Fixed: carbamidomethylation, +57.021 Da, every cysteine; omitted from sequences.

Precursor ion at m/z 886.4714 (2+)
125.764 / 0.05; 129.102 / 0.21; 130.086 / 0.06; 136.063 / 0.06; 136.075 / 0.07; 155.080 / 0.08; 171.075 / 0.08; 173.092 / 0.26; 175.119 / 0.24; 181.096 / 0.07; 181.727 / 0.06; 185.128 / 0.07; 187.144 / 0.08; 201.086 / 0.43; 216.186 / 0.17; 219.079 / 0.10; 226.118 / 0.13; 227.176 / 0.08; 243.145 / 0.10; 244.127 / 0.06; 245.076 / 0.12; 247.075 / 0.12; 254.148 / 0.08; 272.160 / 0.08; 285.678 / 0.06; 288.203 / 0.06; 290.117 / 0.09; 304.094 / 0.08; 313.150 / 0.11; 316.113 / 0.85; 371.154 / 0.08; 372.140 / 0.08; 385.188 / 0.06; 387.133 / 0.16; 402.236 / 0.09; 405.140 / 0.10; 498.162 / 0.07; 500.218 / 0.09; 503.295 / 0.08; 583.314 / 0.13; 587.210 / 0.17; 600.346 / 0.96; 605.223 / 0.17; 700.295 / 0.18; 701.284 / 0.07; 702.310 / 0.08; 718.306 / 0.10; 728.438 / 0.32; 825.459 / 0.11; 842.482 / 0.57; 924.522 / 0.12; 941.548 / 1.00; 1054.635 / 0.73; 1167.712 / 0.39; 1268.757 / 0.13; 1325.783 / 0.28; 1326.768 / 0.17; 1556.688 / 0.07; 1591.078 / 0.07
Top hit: AEDMGTLIVNKPQSLR [secure, 99%]
Chemical formula: C75H130N22O25S
Monoisotopic mass: 1770.9298 Da
Mass error: -0.9 ppm
Intensity explained: 79%
Cleavages seen: 13 of 15
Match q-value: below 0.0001
Source protein: Glutathione synthetase (gshB, B4EUS2)
Taxon: Proteus mirabilis
Precursor neutral mass: 1770.928 Da
Stretches of unproven order: A1-E2, Q13-S14
What each peak is:
y8+	941.548
y5+	600.346
b3+	316.113
y9+	1054.635
y7+	842.482
b2+	201.086
y10+	1167.712
y6+	728.438
y12+	1325.783
a2+	173.092
y1+	175.119
b7-H2O+	700.295
b6-H2O+	587.210
b6+	605.223
internal PQ	226.118
y11+	1268.757
y5-NH3+	583.314
y8-NH3+	924.522
internal DM	247.075
internal ED	245.076
y7-NH3+	825.459
internal PQS	313.150
internal DM-CO	219.079
internal NK	243.145
b7+	718.306
internal DMGT	405.140
internal MGT	290.117
internal GTL	272.160
internal DMG	304.094
internal GTL-H2O	254.148
internal LI	227.176
y4+	503.295
y2+	288.203

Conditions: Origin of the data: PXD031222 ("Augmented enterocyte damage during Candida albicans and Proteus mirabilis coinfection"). Species listed for the study: Candida albicans and Proteus mirabilis HI4320. Protease used: trypsin. Tandem mass spectra were obtained on Q Exactive HF.